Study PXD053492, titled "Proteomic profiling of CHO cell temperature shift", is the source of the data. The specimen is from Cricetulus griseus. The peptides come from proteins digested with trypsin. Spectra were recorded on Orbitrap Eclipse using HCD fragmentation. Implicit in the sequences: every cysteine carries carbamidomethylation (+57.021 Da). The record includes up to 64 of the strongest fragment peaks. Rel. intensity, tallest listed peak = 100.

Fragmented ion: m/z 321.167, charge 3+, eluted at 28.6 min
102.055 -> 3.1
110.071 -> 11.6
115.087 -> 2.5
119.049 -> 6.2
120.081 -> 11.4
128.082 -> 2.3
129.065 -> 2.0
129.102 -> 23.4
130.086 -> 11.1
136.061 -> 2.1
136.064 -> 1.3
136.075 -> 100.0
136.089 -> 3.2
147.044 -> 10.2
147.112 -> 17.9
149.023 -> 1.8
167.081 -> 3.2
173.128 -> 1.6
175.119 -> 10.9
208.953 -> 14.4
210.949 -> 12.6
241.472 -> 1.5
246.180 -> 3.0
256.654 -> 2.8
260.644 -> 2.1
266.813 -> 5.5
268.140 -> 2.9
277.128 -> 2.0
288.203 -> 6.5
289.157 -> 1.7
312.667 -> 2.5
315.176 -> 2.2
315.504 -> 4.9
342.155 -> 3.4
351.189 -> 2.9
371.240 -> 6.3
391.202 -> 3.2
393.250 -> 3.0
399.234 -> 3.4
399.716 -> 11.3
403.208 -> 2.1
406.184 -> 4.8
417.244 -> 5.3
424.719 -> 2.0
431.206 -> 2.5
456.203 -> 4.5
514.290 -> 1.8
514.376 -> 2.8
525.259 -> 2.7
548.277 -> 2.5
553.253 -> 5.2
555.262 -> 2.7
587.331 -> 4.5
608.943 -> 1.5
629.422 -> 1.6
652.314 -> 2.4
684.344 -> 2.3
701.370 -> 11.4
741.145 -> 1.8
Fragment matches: 110.071 = imm. H, 120.081 = imm. F, 129.102 = y1-H2O+, 130.086 = y1-NH3+, 136.075 = imm. Y, 147.112 = y1+, 246.180 = y2+, 266.813 = y7+++, 342.155 = internal GHF, 351.189 = y6++, 391.202 = y7-NH3++, 393.250 = y3+, 399.716 = y7++, 406.184 = internal PNGH, 553.253 = internal PNGHF, 587.331 = y5+, 684.344 = y6-NH3+, 701.370 = y6+
Shortlist:
* YPNGHFVK	confident
Elemental formula: C46H64N12O11 | Share of listed intensity explained: 61% | Bond coverage: 6 of 7